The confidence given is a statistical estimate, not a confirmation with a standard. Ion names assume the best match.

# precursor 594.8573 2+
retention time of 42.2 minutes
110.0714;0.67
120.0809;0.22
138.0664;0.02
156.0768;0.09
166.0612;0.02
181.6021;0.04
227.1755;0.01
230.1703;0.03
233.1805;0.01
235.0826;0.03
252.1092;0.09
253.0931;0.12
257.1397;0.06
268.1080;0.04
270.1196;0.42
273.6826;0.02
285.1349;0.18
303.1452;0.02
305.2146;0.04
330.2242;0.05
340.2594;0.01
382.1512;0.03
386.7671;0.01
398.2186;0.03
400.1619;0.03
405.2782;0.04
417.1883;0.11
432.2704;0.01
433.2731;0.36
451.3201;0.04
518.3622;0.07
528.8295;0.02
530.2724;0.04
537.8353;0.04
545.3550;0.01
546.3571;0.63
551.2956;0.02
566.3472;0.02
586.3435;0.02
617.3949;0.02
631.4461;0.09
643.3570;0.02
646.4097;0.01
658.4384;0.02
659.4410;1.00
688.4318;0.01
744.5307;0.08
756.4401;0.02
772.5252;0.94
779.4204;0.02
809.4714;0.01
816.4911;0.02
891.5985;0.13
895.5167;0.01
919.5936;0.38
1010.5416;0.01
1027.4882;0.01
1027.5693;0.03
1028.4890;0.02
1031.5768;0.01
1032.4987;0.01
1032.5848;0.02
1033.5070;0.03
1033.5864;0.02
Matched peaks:
m/z 110.0714: H immonium
m/z 120.0809: F immonium
m/z 227.1755: int. LL
m/z 252.1092: y2-H2O
m/z 253.0931: y2-NH3
m/z 257.1397: int. FH-CO
m/z 270.1196: y2
m/z 285.1349: int. FH
m/z 305.2146: cleaved tag
m/z 340.2594: int. LLL
m/z 398.2186: int. LFH
m/z 400.1619: y3-NH3
m/z 405.2782: a1
m/z 417.1883: y3
m/z 433.2731: b1
m/z 518.3622: a2
m/z 528.8295: b6²⁺
m/z 530.2724: y4
m/z 546.3571: b2
m/z 586.3435: precursor-NH3²⁺
m/z 631.4461: a3
m/z 643.3570: y5
m/z 659.4410: b3
m/z 744.5307: a4
m/z 756.4401: y6
m/z 772.5252: b4
m/z 891.5985: a5
m/z 919.5936: b5
Peptide: (tmtpro)-QLLLFHN
Match probability: 0.99
Modifications: a TMTpro tag on the N-terminus | Chemical formula: C50[13C]7H90N12[15N]2O13 | Calculated monoisotopic mass: 1187.6987 Da | Precursor mass error: +1.1 ppm | Intensity explained: 87% | Bonds covered: 6 of 6 | From protein: Arfaptin-2 (Arfip2, Q8K221) | Specificity: one end was not made by the enzyme

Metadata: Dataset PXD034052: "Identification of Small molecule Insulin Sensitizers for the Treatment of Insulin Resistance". The sample was taken from Mus musculus. Experimental condition: multiplex: pooled TMTpro-16plex channels of mixed experimental conditions. The protein sample was treated with trypsin for digestion. Tandem mass spectra were obtained on Orbitrap Eclipse by means of HCD fragmentation.